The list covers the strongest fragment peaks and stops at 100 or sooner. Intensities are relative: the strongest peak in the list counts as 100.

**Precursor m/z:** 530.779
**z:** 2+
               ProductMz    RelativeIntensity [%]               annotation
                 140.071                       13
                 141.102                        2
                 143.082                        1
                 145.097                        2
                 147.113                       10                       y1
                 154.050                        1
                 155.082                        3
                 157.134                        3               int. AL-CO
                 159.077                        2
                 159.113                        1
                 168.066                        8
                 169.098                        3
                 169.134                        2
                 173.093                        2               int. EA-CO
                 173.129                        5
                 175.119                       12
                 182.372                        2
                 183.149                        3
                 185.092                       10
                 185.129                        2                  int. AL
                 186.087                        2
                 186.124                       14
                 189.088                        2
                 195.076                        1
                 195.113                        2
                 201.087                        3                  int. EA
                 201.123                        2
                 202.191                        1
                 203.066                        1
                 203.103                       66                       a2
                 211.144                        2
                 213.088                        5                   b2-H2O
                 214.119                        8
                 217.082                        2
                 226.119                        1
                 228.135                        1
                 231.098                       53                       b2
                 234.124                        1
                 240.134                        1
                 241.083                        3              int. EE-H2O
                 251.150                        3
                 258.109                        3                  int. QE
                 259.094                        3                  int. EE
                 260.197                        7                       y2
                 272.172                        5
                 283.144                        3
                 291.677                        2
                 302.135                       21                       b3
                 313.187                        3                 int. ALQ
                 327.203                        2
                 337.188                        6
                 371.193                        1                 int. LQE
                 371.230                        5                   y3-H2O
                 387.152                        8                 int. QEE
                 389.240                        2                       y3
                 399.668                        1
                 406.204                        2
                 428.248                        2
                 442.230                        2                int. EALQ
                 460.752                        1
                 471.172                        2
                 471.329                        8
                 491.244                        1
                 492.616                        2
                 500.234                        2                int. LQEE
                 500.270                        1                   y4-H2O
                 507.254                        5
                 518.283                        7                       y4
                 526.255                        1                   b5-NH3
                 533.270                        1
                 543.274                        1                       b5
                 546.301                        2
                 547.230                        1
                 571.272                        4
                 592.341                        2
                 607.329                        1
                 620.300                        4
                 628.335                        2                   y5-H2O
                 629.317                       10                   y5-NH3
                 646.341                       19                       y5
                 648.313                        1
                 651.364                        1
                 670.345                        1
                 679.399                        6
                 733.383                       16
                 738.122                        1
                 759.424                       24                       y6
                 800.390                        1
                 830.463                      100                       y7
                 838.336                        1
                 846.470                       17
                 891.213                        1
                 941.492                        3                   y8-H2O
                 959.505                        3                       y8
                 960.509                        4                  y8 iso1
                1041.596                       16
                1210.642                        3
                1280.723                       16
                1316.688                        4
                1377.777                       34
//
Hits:
- TEALQEELK	very high
Mods: none
Molecular formula: C45H77N11O18
Calculated mass: 1059.5448 Da
Explained intensity: 56%
Cleavages seen: 8 of 8
From protein: Microtubule cross-linking factor 3 (Mtcl3, Q6NZL0)
Measured neutral mass: 1059.543 Da
Order not shown by the fragments: none

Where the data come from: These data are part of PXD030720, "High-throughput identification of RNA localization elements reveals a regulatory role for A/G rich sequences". organism=Mus musculus. The study identifies RNA sequence elements in mouse 3′ UTRs that direct transcripts to neurites, using a massively parallel reporter assay in neuronal cell lines. Proteins binding the identified localization elements were found by pull-down with desthiobiotinylated RNA probes from lysates of differentiated CAD or N2a cells, followed by LC-MS/MS. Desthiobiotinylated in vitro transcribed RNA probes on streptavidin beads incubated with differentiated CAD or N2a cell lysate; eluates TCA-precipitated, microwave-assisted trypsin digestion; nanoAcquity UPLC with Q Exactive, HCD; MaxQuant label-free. Sample details: material: RNA pull-down eluate from differentiated neuronal cell lysate; extract: desthiobiotinylated RNA affinity purification. Protein digestion was performed with trypsin. The peptides were measured on Q Exactive HF. Multiply charged fragments may be listed at their singly charged m/z, since the data were charge-deconvoluted.